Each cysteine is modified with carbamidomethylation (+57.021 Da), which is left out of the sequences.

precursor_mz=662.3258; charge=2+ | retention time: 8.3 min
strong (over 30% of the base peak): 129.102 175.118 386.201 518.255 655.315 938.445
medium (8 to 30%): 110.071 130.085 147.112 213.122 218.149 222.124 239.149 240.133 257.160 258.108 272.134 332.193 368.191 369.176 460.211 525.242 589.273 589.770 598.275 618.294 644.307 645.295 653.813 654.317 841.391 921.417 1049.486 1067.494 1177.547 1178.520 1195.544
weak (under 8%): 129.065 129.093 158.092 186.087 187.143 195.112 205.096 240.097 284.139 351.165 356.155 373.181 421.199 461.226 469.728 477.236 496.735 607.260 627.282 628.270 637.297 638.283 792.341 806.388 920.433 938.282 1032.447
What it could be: {"KQEPWHGENAK": "99%"}
Modified residues: none; Calculated mass: 1322.6367 Da; Error: +0.2 ppm; Explained intensity: 78%; Bonds covered: 9 of 10; Protein: Semenogelin-1 (SEMG1, P04279); Protein positions: 394-404; Observed mass: 1322.637 Da
Fragment assignments: y1 147.112, y2 218.149, y3 332.193, y5 518.255, y6 655.315, y7 841.391, y7^2+ 421.199, y8 938.445, y8^2+ 469.728, y9 1067.494, y10 1195.544, y10^2+ 598.275, b2 257.160, b3 386.201, b6 806.388, b8^2+ 496.735, b10 1177.547, b10^2+ 589.273, y1-18 129.102, y1-17 130.085, y6-18 637.297, y6-17 638.283, y8-18 920.433, y8-17 921.417, y9-18 1049.486, y9-18^2+ 525.242, y10-17 1178.520, y10-17^2+ 589.770, b2-18 239.149, b2-17 240.133, b3-18 368.191, b3-17 369.176, p-17^2+ 653.813, int(NA-28) 158.092, int(NA) 186.087, int(QE-18) 240.097, int(QE) 258.108, int(PW) 284.139, int(PWHGE) 607.260, imm H 110.071, p-17^2+ iso1 654.317

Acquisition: Sample origin: Homo sapiens. Development of a multiplex selected reaction monitoring assay for 15 human tissue kallikreins using synthetic heavy-labeled peptides. Performance was tested on several mass spectrometers and on seminal plasma, sweat and cervico-vaginal fluid. Recorded for this sample: material: seminal plasma. Precursors were fragmented using HCD.